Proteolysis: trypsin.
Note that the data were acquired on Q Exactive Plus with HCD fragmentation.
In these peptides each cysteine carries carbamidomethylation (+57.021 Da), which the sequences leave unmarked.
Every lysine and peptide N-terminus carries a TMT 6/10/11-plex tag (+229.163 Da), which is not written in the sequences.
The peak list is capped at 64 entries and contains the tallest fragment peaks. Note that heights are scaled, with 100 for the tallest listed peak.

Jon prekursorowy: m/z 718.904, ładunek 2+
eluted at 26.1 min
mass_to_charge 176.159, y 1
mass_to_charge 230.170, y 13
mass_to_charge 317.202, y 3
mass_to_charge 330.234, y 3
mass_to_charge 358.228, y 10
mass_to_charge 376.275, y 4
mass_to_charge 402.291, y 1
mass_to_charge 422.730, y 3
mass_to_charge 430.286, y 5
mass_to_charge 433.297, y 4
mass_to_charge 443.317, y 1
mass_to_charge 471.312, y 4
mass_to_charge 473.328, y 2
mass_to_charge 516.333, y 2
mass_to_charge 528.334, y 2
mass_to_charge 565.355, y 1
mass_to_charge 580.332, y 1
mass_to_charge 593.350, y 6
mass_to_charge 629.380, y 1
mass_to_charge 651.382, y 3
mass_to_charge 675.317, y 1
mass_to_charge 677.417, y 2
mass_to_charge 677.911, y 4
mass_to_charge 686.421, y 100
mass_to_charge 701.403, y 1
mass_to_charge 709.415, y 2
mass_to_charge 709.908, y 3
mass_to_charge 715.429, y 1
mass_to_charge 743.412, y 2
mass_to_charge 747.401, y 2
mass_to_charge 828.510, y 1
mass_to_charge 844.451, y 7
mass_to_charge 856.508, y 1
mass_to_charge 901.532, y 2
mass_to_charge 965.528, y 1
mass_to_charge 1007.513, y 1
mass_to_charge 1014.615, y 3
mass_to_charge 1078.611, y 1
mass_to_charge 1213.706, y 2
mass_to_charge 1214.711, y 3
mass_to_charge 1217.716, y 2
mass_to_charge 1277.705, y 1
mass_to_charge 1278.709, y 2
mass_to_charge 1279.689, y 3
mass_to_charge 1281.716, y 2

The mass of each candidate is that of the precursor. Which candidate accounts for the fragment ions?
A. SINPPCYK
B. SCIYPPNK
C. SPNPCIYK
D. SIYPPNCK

D. b and y ions that find a matching peak: 4 for A, 2 for B, 2 for C and 8 for D.

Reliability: 99%
Ion assignments: 230.170 (intact tag) | 317.202 (b1) | 376.275 (y1) | 402.291 (a2) | 422.730 (y5^2) | 430.286 (b2) | 565.355 (a3) | 593.350 (b3) | 747.401 (y4) | 844.451 (y5) | 1007.513 (y6)